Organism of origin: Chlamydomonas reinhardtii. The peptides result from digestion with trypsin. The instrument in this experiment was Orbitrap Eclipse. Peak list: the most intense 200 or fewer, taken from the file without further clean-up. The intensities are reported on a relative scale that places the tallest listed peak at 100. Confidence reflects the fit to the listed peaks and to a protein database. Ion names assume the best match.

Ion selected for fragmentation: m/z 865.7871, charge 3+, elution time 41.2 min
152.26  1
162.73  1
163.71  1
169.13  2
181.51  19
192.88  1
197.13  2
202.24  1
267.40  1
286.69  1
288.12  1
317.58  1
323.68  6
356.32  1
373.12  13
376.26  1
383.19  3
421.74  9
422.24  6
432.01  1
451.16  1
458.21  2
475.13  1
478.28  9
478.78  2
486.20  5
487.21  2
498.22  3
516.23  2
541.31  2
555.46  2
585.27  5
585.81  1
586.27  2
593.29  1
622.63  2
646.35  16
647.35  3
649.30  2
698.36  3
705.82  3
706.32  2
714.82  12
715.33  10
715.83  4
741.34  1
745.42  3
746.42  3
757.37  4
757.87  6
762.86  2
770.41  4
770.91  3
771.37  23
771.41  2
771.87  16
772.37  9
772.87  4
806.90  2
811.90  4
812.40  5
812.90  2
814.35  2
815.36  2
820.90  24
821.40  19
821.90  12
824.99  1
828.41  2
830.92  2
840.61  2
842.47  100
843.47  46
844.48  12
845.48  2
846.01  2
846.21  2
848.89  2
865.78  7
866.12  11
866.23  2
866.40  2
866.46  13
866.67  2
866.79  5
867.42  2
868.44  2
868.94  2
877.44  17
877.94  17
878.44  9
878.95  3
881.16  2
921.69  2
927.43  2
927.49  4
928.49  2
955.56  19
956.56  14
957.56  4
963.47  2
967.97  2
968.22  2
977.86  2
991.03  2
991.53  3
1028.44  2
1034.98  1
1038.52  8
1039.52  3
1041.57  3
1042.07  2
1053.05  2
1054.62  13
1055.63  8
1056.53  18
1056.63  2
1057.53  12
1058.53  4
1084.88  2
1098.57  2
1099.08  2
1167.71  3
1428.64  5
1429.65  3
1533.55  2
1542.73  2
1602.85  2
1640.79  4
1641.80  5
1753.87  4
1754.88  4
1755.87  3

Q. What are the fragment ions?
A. y6 646.35; y6^2 323.68; y7 745.42; y8 842.47; y8^2 421.74; y9 955.56; y9^2 478.28; y10 1054.62; y11 1167.71; y14^2 770.41; y18^2 991.03; b3 288.12; b5 516.23; b9 927.49; b10 1056.53; b13 1428.64; b13^2 714.82; b14^2 771.37; b15 1640.79; b15^2 820.90; b16 1753.87; b16^2 877.44; b4-18 383.19; b5-18 498.22; b10-18 1038.52; b13-18^2 705.82; b14-17^2 762.86; b15-18^2 811.90; b16-18^2 868.44; prec^3 865.78; int. PV-28 169.13; int. PV 197.13; int. PC[Carbamidomethyl]D 373.12; int. VEPC[Carbamidomethyl] 486.20; int. PC[Carbamidomethyl]DIV 585.27; int. PC[Carbamidomethyl]DIVL 698.36; y8^2 13C 422.24; y9^2 13C 478.78; int. VEPC[Carbamidomethyl] 13C 487.21; int. PC[Carbamidomethyl]DIV 13C 586.27; y6 13C 647.35; b13-18^2 13C 706.32; b13^2 13C 715.33; b13^2 13C2 715.83; y14^2 13C 770.91; y14^2 13C2 771.41; b14^2 13C 771.87; b14^2 13C2 772.37; b14^2 13C3 772.87; b15-18^2 13C 812.40; b15-18^2 13C2 812.90; b15^2 13C 821.40; b15^2 13C2 821.90; y8 13C 843.47; y8 13C2 844.48; y8 13C3 845.48; prec^3 13C 866.12; prec^3 13C2 866.46; prec^3 13C3 866.79; b16-18^2 13C 868.94; b16^2 13C 877.94; b16^2 13C2 878.44; b16^2 13C3 878.95; b9 13C 928.49; y9 13C 956.56; y9 13C2 957.56; y18^2 13C 991.53; b10-18 13C 1039.52; y10 13C 1055.63; y10 13C2 1056.63; b10 13C 1057.53; b10 13C2 1058.53; b13 13C 1429.65; b15 13C 1641.80; b16 13C 1754.88; b16 13C2 1755.87

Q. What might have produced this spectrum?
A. EGTLDVGRVEPC[Carbamidomethyl]DIVLPVPTVSSR - firm

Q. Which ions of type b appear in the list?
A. b3, b5, b9, b10, b13, b14, b15 and b16.

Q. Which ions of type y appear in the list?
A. y6, y7, y8, y9, y10, y11, y14 and y18.

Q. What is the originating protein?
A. Uncharacterized protein (CHLRE_12g534450v5, A8IVP1), residues 61 to 84.